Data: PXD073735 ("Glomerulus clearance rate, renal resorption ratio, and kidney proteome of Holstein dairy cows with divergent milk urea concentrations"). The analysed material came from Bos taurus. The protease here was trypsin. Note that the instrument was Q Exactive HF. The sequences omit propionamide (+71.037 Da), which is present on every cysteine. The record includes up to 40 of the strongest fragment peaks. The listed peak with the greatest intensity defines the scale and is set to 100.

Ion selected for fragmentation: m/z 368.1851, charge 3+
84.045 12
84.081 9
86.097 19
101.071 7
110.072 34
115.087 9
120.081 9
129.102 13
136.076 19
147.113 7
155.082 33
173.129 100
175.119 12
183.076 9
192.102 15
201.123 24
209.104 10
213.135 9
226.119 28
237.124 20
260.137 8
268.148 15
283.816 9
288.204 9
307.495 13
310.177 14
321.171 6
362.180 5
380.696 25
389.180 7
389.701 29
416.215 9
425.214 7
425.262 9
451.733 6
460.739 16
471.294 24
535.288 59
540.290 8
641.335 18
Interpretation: [Gln->pyro-Glu]-QAAAHTDHLR
ID confidence: 99%
Other contenders: none in contention
Chemical formula: C46H71N17O15; Calculated mass: 1101.5316 Da; Precursor error: +1.7 ppm; Matched intensity: 48%; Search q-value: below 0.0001; Source protein: MICOS complex subunit MIC60 (IMMT, F1MXX0); Protein positions: 470-479; Organism: Bos taurus; Order not shown by the fragments: Q1-A2
Fragment matches: a1 84.045; immonium L/I 86.097; immonium Q 101.071; immonium H 110.072; a2 155.082; y1 175.119; b2 183.076; internal-AH 209.104; y3++ 213.135; a3 226.119; y7+++ 283.816; y2 288.204; y8+++ 307.495; y5++ 321.171; precursor-H2O+++ 362.180; y6-H2O++ 380.696; y6++ 389.701; y7-H2O++ 416.215; y3 425.262; y8-H2O++ 451.733; y8++ 460.739; y4 540.290; y5 641.335